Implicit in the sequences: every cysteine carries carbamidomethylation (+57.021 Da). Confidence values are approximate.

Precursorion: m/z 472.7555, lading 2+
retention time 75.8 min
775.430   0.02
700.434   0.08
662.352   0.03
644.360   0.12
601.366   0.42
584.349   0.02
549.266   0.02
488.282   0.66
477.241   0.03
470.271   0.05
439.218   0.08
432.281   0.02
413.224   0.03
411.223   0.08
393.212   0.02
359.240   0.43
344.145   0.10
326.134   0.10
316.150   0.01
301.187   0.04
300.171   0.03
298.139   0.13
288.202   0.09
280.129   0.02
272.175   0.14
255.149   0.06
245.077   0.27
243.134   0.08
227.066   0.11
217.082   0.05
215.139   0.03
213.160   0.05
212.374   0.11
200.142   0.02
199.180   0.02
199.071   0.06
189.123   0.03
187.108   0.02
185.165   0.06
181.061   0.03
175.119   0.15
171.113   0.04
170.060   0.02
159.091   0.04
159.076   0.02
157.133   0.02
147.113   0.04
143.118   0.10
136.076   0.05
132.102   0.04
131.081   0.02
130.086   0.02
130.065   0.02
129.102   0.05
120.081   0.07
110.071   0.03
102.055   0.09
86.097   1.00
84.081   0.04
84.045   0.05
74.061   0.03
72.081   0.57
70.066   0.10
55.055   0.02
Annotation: 175.119 is y1 +R, 288.202 is y2 +L, 359.240 is y3 +A, 488.282 is y4 +E, 601.366 is y5 +L, 301.187 is y5 2+, 700.434 is y6 +V, 245.077 is b2 +ED, 344.145 is b3 +V, 470.271 is y4-H2O, 227.066 is b2-H2O, 326.134 is b3-H2O, 439.218 is b4-H2O, 102.055 is a1, 217.082 is a2, 316.150 is a3, 185.165 is internal VL-CO, 213.160 is internal VL, 215.139 is internal LE-CO, 243.134 is internal LE, 72.081 is Imm-V, 84.045 is Imm-E-H2O, 86.097 is Imm-L/I
Hits: {"EDVLEALR": "confident, 99%"}
Formula: C40H69N11O15
Calculated mass: 943.4975 Da
Error: -1.1 ppm
Cleavages seen: 6 of 7
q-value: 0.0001
From protein: Pyridoxal phosphate phosphatase phospho2 (CNAG_04236, J9VRU6)
Protein's organism: Cryptococcus neoformans
Precursor neutral mass: 943.496 Da
Order not shown by the fragments: E1-D2

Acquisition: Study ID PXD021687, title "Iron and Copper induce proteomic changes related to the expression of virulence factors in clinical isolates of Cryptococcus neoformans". Sample species: Cryptococcus neoformans VNI. Sample details: strain: clinical isolate 2807 (VNI); material: cytoplasmic protein extract of yeast cells; medium: minimal medium. The proteins underwent trypsin digestion. Note that the instrument was Q Exactive HF.